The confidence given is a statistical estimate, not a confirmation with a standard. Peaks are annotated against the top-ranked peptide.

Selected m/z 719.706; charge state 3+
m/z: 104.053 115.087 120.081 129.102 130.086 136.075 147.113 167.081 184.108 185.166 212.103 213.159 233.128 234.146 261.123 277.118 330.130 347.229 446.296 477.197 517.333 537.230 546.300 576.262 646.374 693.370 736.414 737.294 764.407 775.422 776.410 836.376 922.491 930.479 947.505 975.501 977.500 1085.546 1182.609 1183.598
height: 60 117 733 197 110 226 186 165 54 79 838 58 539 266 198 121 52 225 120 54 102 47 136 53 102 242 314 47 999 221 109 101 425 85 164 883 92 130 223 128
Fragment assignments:
120.081 immonium F
129.102 y(1)-H2O
130.086 y(1)-NH3
136.075 immonium Y
147.113 y(1)
184.108 internal-PN-CO
185.166 internal-VL-CO
212.103 internal-PN
213.159 internal-VL
233.128 internal-PY-CO
234.146 y(2)
261.123 internal-PY
277.118 internal-FE
330.130 internal-EEA
347.229 y(3)
446.296 y(4)
477.197 internal-FEEA
517.333 y(5)
537.230 internal-PYFE
546.300 b(4)
646.374 y(6)
693.370 b(5)
736.414 a(6)
764.407 b(6)
775.422 y(7)
922.491 y(8)
947.505 a(8)
975.501 b(8)
1085.546 y(9)
1182.609 y(10)
Putative IDs:
1) LRFEFAPNPYFEEAVLSK 0.99
Modifications: none; Formula: C103H149N23O28; Monoisotopic mass: 2156.0942 Da; Share of listed intensity explained: 89%; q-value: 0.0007; Precursor neutral mass: 2156.096 Da; Order not shown by the fragments: L1-E4, P7-N8

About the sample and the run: Organism(s): Prorocentrum donghaiense. Experimental condition: material: cells (field phytoplankton); setting: coastal sea, dinoflagellate bloom area; extract: tryptic peptides, high-pH reversed-phase fraction. Proteins were subjected to digestion with trypsin. For these measurements the instrument was Q Exactive HF and fragmentation was done by HCD.